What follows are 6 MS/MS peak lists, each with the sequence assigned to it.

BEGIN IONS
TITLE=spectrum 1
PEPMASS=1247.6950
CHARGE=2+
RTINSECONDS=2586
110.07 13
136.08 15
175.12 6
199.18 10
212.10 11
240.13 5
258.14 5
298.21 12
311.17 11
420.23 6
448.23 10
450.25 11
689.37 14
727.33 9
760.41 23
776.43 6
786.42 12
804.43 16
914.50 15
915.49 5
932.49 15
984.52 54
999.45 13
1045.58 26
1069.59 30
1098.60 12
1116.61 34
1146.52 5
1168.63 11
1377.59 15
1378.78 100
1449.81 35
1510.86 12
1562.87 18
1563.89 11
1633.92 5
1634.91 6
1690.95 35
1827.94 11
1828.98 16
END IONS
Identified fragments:
175.12 → y(1) +R
984.52 → y(12)
1168.63 → y(14) +AI
1378.78 → y(16) +PL
1449.81 → y(17) +A
1562.87 → y(18) +L
1633.92 → y(19) +A
1690.95 → y(20) +G
914.50 → y(21)^2+ +H
1069.59 → y(24)^2+ +PNV
258.14 → b(3) +GLS
804.43 → b(8)
932.49 → b(10) +GA
1045.58 → b(11) +L
1116.61 → b(12) +A
1510.86 → b(16)
240.13 → b(3)-H2O
786.42 → b(8)-H2O
1098.60 → b(12)-H2O
212.10 → internal PN
298.21 → internal LAI
311.17 → internal VPN
448.23 → internal PNVH
110.07 → imm(H)
1634.91 → y(19) 13C
Best candidate: GLSVPNVHGALAPLAIPSAAAAAAAAGR (confidence 90%)
Bonds covered: 11 of 27 | Species: Homo sapiens

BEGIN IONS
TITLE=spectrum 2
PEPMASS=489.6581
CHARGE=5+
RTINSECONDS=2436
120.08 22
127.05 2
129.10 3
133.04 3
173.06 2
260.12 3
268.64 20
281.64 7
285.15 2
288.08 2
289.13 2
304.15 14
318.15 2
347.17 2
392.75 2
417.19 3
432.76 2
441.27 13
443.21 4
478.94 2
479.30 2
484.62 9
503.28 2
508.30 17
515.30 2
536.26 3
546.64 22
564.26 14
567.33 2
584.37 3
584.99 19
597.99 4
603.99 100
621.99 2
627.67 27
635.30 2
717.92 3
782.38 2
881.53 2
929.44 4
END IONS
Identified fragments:
584.37 → y(5)
392.75 → y(7)^2+ +SI
881.53 → y(8) +P
441.27 → y(8)^2+
484.62 → y(13)^3+
508.30 → y(14)^3+ +A
546.64 → y(15)^3+ +D
584.99 → y(16)^3+ +D
603.99 → y(17)^3+ +G
627.67 → y(18)^3+ +A
289.13 → b(2) +C(cam)K
417.19 → b(4) +AG
564.26 → b(5) +F
635.30 → b(6) +A
318.15 → b(6)^2+
782.38 → b(15)^2+
567.33 → y(5)-NH3
432.76 → y(8)-NH3^2+
717.92 → y(13)-NH3^2+
133.04 → a(1)
536.26 → a(5)
173.06 → internal GD
288.08 → internal GDD
347.17 → internal AGFA
120.08 → imm(F)
Best candidate: C(cam)KAGFAGDDAPRAVFPSIVGRPR (confidence 99%)
Bonds covered: 11 of 22

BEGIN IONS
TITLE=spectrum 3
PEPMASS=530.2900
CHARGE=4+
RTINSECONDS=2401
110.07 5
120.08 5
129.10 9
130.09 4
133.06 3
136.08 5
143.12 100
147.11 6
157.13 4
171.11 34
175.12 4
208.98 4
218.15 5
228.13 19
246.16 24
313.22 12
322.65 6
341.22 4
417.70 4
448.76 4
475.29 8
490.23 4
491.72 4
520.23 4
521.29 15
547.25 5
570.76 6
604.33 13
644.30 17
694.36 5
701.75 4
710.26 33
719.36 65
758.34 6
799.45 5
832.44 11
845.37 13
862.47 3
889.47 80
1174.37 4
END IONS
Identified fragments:
147.11 → y(1) +K
218.15 → y(2) +A
475.29 → y(5) +SGL
604.33 → y(6) +E
719.36 → y(7) +D
832.44 → y(8) +L
889.47 → y(9) +G
129.10 → y(1)-H2O
130.09 → y(1)-NH3
313.22 → y(3)-H2O
521.29 → b(9)-H2O^2+
228.13 → internal GLG
341.22 → internal GLGL
110.07 → imm(H)
Best candidate: (carb)-RIASHSHVKGLGLDESGLAK (confidence 90%)
Bonds covered: 7 of 19 | Species: Homo sapiens

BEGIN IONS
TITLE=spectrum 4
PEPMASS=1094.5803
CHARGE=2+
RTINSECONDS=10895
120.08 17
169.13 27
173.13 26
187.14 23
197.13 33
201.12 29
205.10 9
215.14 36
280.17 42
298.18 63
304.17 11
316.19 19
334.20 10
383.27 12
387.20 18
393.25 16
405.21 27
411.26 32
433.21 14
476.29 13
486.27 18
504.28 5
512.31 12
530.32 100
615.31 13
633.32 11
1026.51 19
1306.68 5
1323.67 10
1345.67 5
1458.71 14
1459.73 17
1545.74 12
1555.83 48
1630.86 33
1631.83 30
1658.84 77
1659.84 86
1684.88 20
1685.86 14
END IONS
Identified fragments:
334.20 → y(3) +TLT
530.32 → y(5) +PV
1555.83 → y(15)
1684.88 → y(16) +E
201.12 → b(2) +TV
405.21 → b(4) +FG
504.28 → b(5) +V
633.32 → b(6) +E
1458.71 → b(14)
1545.74 → b(15) +S
1658.84 → b(16) +I
215.14 → y(2)-H2O
316.19 → y(3)-H2O
512.31 → y(5)-H2O
387.20 → b(4)-H2O
486.27 → b(5)-H2O
615.31 → b(6)-H2O
173.13 → a(2)
476.29 → a(5)
169.13 → internal PV-CO
197.13 → internal PV
205.10 → internal FG
280.17 → internal SIP-H2O
298.18 → internal SIP
304.17 → internal VFG
411.26 → internal IPVT
433.21 → internal FGVE
120.08 → imm(F)
1659.84 → b(16) 13C
Best candidate: TVFGVEPDLTREGGSIPVTLT (confidence 90%)
Bonds covered: 8 of 20 | Species: Homo sapiens

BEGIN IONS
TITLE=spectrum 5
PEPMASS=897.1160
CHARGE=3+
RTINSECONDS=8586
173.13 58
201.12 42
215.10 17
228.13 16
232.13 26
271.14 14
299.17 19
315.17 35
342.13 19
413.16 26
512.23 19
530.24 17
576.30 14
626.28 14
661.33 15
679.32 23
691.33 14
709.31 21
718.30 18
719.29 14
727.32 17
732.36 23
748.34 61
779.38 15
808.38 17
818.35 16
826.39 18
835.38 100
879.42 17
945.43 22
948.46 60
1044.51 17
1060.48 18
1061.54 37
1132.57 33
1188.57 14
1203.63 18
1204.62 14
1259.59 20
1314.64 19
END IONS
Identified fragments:
232.13 → y(2) +NV
576.30 → y(5) +KSE
691.33 → y(6) +D
748.34 → y(7) +G
835.38 → y(8) +S
948.46 → y(9) +L
1061.54 → y(10) +I
1132.57 → y(11) +A
1203.63 → y(12) +A
201.12 → b(2) +SI
315.17 → b(3) +N
727.32 → b(7)
826.39 → b(8) +V
1060.48 → b(10) +AY
1188.57 → b(12) +GA
1259.59 → b(13) +A
215.10 → y(2)-NH3
818.35 → y(8)-NH3
1044.51 → y(10)-NH3
1314.64 → y(13)-NH3
709.31 → b(7)-H2O
808.38 → b(8)-H2O
879.42 → b(9)-H2O
173.13 → a(2)
228.13 → internal IN
271.14 → internal QAA
299.17 → internal AVQ
342.13 → internal PDE
413.16 → internal PDEA
512.23 → internal PDEAV
Best candidate: SINPDEAVAYGAAVQAAILSGDKSENV (confidence 99%)
Bonds covered: 16 of 26 | Species: Homo sapiens

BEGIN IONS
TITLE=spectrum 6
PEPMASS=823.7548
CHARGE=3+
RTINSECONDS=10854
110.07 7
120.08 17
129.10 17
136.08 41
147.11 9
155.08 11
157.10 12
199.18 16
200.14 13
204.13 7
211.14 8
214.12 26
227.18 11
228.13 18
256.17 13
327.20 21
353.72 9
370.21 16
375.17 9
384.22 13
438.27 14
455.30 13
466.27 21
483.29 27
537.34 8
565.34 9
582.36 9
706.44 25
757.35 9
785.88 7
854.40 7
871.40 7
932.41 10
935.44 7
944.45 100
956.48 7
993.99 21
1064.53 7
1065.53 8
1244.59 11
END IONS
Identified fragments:
147.11 → y(1) +K
932.41 → y(8)
1244.59 → y(12)
785.88 → y(16)^2+
944.45 → y(19)^2+ +PGY
993.99 → y(20)^2+ +V
157.10 → b(2) +GV
256.17 → b(3) +V
370.21 → b(4) +N
483.29 → b(5) +I
582.36 → b(6) +V
935.44 → y(19)-H2O^2+
466.27 → b(5)-NH3
565.34 → b(6)-NH3
129.10 → a(2)
455.30 → a(5)
155.08 → internal PG
200.14 → internal NI-CO
214.12 → internal VN
228.13 → internal NI
327.20 → internal VNI
375.17 → internal PGYG
110.07 → imm(H)
136.08 → imm(Y)
Best candidate: GVVNIVPGYGPTAGAAISSHMDIDK (confidence 90%)
Bonds covered: 9 of 24 | Species: Homo sapiens

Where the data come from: The sample was taken from Homo sapiens. Fragmentation = HCD.